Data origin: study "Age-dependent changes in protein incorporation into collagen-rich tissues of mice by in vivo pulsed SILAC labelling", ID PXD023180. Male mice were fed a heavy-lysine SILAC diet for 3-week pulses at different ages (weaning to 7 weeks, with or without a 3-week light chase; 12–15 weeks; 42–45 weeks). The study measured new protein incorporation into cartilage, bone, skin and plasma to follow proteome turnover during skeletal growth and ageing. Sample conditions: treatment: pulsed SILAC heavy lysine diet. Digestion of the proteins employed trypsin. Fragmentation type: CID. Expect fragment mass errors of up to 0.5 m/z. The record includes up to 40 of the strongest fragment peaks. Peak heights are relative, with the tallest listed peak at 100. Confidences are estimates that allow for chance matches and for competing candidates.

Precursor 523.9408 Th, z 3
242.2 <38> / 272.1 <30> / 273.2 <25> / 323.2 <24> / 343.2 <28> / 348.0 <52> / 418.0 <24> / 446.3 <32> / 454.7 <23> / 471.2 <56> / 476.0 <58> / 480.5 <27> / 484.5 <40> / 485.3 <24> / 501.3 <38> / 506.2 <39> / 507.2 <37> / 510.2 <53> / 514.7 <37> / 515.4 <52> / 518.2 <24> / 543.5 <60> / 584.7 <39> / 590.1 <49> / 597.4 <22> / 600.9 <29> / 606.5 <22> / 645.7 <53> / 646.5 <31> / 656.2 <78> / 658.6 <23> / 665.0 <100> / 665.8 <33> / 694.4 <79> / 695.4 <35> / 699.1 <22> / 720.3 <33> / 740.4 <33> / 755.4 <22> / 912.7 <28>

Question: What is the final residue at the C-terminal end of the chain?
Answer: It is lysine (K).

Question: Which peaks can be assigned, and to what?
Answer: 242.2 b2, 418.0 b7++, 518.2 precursor-H2O+++, 543.5 y10++, 600.9 y11++, 665.0 y12++

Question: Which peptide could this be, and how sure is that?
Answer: LQQDVHNGVNQPSK(+6) [0.95]

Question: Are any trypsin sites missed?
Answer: Missed sites: 0.